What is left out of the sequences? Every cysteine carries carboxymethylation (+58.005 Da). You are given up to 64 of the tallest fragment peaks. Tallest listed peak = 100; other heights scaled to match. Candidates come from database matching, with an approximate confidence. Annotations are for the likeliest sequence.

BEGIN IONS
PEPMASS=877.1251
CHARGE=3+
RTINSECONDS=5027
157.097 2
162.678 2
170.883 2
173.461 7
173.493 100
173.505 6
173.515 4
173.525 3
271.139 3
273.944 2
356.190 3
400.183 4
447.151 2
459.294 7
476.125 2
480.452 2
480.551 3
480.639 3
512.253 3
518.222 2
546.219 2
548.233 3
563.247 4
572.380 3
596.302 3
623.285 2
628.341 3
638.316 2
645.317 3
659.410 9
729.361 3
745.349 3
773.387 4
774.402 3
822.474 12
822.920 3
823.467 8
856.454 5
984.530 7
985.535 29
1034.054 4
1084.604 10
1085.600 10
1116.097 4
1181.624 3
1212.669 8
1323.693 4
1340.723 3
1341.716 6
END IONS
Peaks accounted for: 157.097 b2 | 271.139 b3 | 356.190 int(VQQ) | 400.183 b4 | 459.294 y5 | 546.219 b5-NH3 | 563.247 b5 | 572.380 y6 | 659.410 y7 | 745.349 b7-H2O | 773.387 b14^2 | 822.474 y8 | 822.920 b15^2 | 984.530 y18^2 | 985.535 y9 | 1034.054 y19^2 | 1084.604 y10 | 1085.600 y10 isotope | 1212.669 y11 | 1323.693 y12-NH3 | 1340.723 y12
Leading candidate: VGNEYVTKGQNVQQVYYSIGALAK (0.99)
Modified residues: none | Formula: C118H185N31O37 | Calculated mass: 2628.3548 Da | Observed mass: 2628.353 Da | Residues whose order the peaks leave open: V1-G2, T7-V12, G20-K24

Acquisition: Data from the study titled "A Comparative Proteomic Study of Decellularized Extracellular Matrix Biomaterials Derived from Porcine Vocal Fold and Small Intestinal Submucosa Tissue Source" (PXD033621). The material is from Sus scrofa. Recorded for this sample: material: vocal fold; treatment: decellularized. The protease used was trypsin. Which instrument? Orbitrap Fusion.